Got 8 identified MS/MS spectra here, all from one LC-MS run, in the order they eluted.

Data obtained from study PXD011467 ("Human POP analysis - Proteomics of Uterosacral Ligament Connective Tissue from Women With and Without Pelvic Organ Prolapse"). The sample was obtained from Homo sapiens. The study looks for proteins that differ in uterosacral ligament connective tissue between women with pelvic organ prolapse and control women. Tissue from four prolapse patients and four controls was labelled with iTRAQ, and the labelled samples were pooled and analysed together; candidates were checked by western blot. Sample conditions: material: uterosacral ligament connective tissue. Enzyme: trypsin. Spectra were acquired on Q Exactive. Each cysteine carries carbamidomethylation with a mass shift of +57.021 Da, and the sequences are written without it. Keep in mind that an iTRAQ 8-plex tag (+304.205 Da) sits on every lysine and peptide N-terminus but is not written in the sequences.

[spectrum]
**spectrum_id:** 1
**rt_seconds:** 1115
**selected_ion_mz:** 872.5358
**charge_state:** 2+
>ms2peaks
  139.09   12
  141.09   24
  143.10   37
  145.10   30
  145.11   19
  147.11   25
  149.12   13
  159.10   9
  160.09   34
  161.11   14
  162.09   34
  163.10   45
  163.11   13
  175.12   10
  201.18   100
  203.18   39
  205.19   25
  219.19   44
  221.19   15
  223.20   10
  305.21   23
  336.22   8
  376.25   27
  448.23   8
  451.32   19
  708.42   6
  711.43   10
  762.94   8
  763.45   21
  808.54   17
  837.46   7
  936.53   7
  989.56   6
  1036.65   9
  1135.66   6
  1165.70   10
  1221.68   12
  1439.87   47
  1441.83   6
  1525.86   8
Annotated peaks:
376.25	b1
305.21	cleaved tag
451.32	y1
808.54	b2
1165.70	b5
1036.65	b4
936.53	y5
837.46	y4
708.42	y3
Putative IDs:
1. AKVEEQK	0.90
Mods: only the fixed ones | Elemental formula: C56[13C]21H134N19[15N]3O22 | Calculated monoisotopic mass: 1743.0659 Da | Error: -5.1 ppm | Matched intensity: 15% | Observed mass: 1743.057 Da | Order not fixed by the main ion series: none

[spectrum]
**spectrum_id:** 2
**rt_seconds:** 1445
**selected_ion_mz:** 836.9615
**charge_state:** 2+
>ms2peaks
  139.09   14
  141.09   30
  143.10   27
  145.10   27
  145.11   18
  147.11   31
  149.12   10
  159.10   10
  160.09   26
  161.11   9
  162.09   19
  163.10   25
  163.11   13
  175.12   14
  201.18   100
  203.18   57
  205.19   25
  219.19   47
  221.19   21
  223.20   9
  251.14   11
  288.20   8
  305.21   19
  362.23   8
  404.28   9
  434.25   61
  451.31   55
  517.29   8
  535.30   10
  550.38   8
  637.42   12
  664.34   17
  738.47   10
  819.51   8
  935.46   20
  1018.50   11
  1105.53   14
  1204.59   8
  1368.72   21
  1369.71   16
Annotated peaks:
434.25	b1
451.31	y1
935.46	b6
305.21	cleaved tag
664.34	b3
1105.53	b8-H2O
637.42	y3
1018.50	b7-H2O
738.47	y4
535.30	b2
1204.59	b9-H2O
517.29	b2-H2O
550.38	y2
Putative IDs:
1. ETEGDVTSVK	0.99
Mods: only the fixed ones | Elemental formula: C57[13C]14H121N17[15N]2O26 | Calculated monoisotopic mass: 1671.9141 Da | Error: -3.3 ppm | Matched intensity: 29% | Observed mass: 1671.908 Da | Order not fixed by the main ion series: G4-V6

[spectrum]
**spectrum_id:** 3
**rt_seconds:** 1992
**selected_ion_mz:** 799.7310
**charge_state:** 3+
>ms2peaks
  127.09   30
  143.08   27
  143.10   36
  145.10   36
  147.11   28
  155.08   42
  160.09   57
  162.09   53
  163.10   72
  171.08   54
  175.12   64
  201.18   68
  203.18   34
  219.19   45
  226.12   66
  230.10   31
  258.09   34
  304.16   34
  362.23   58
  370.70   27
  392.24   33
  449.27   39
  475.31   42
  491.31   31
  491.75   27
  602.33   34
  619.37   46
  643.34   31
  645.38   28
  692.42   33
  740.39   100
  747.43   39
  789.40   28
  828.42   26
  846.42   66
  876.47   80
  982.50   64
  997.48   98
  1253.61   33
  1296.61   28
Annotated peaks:
740.39	y6
997.48	y8
876.47	b5
226.12	int(GAP)
175.12	y1
619.37	b3
747.43	b4
304.16	y2
392.24	b1
643.34	y5
491.31	b2
1296.61	y12
370.70	y6^2+
Putative IDs:
1. SVQQEPQNGGAPCPPLEER	0.99
Mods: only the fixed ones | Elemental formula: C93[13C]7H161N30[15N]O35S | Calculated monoisotopic mass: 2396.1697 Da | Error: +0.6 ppm | Matched intensity: 38% | Observed mass: 2396.171 Da | Order not fixed by the main ion series: P6-Q7, N8-A11, P12-C13, P15-E17

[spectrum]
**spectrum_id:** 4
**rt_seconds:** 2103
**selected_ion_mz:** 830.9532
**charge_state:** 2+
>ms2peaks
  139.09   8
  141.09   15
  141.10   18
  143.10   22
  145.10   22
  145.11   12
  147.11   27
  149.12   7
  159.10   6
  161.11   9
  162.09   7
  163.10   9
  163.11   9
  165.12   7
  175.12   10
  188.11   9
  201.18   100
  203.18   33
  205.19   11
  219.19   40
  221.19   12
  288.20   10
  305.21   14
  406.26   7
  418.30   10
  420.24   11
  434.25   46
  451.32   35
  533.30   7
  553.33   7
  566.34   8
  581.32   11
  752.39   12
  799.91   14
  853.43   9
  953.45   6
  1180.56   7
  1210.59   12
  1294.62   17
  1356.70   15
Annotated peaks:
434.25	b1
451.32	y1
305.21	cleaved tag
1210.59	b8
752.39	b4
581.32	b2
853.43	b5
566.34	y2
553.33	a2
406.26	a1
Putative IDs:
1. EFGNTLEDK	0.99
Mods: only the fixed ones | Elemental formula: C59[13C]14H117N17[15N]2O24 | Calculated monoisotopic mass: 1659.8929 Da | Error: -0.6 ppm | Matched intensity: 25% | Observed mass: 1659.892 Da | Order not fixed by the main ion series: G3-N4, L6-E7

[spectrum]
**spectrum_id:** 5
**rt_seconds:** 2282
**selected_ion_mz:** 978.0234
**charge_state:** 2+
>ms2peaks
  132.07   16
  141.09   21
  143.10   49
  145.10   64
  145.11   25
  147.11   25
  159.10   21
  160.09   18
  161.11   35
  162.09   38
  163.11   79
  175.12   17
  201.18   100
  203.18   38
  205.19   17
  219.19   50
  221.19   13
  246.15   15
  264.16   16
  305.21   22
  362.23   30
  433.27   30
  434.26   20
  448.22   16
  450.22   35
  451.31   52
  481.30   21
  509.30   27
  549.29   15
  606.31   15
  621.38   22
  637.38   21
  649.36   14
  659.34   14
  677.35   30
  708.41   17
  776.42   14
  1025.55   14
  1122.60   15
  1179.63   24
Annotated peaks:
451.31	y1
677.35	b3
1179.63	y7
434.26	b1
549.29	b2
649.36	a3
659.34	b3-H2O
776.42	b4
Putative IDs:
1. EDQVEYHEGLK	0.95
Mods: only the fixed ones | Elemental formula: C72[13C]14H135N21[15N]2O28 | Calculated monoisotopic mass: 1954.0257 Da | Error: +3.3 ppm | Matched intensity: 16% | Observed mass: 1954.032 Da | Order not fixed by the main ion series: E5-L10

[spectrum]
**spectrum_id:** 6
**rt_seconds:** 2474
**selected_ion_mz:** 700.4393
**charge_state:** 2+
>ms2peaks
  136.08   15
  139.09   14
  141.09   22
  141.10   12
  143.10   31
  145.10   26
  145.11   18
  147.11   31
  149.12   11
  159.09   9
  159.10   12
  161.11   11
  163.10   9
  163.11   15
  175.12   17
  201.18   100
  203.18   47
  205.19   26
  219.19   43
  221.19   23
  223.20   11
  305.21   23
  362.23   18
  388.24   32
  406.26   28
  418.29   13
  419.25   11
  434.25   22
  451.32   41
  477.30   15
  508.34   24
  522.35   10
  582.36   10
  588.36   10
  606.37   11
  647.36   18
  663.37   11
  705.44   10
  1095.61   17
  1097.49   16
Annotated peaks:
451.32	y1
406.26	b1
305.21	cleaved tag
606.37	b3
705.44	b4
582.36	y2
588.36	b3-H2O
Putative IDs:
1. TISVIMK	0.90
Mods: only the fixed ones | Elemental formula: C49[13C]14H114N14[15N]2O16S | Calculated monoisotopic mass: 1398.8730 Da | Error: -6.4 ppm | Matched intensity: 16% | Observed mass: 1398.864 Da | Order not fixed by the main ion series: I2-S3

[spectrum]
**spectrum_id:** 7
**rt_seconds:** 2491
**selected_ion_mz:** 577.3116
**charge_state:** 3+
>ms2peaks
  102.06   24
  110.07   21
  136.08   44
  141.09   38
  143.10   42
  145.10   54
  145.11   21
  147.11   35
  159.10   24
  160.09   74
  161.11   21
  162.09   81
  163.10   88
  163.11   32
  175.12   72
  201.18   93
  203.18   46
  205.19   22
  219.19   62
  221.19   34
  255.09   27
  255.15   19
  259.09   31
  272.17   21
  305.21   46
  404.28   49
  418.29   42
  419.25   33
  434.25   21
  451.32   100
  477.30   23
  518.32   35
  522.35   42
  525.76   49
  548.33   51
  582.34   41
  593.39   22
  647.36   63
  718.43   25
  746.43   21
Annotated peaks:
175.12	y1
548.33	b3
582.34	y6
718.43	b5
477.30	b2
272.17	y2
255.15	y2-NH3
Putative IDs:
1. TAALGPDSMGGPVPR	0.90
Mods: only the fixed ones | Elemental formula: C67[13C]7H124N21[15N]O23S | Calculated monoisotopic mass: 1728.9136 Da | Error: -0.3 ppm | Matched intensity: 15% | Observed mass: 1728.913 Da | Order not fixed by the main ion series: T1-A2, L4-G5, P6-M9, G10-V13

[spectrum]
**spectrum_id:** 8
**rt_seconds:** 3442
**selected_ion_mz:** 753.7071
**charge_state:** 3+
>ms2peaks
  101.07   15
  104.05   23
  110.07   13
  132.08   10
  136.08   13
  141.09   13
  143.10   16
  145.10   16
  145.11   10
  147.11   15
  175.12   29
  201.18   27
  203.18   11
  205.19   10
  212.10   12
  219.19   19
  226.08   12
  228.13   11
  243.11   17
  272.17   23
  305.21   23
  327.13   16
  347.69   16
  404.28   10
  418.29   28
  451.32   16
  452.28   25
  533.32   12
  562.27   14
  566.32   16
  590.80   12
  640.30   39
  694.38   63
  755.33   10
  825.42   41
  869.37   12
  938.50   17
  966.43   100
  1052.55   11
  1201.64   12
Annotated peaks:
966.43	y8
694.38	b3
825.42	b4
640.30	y5
175.12	y1
452.28	b1
104.05	immonium M
243.11	int(NQ)
938.50	b5
566.32	b2
327.13	int(PND)
101.07	immonium Q
136.08	immonium Y
869.37	y7
212.10	int(PN)
1052.55	b6
228.13	int(LN)
755.33	y6
Putative IDs:
1. FNQMLNQIPNDYQSSR	0.99
Mods: only the fixed ones | Elemental formula: C90[13C]7H151N28[15N]O31S | Calculated monoisotopic mass: 2258.1057 Da | Error: -2.7 ppm | Matched intensity: 58% | Observed mass: 2258.099 Da | Order not fixed by the main ion series: Q7-I8, Y12-S15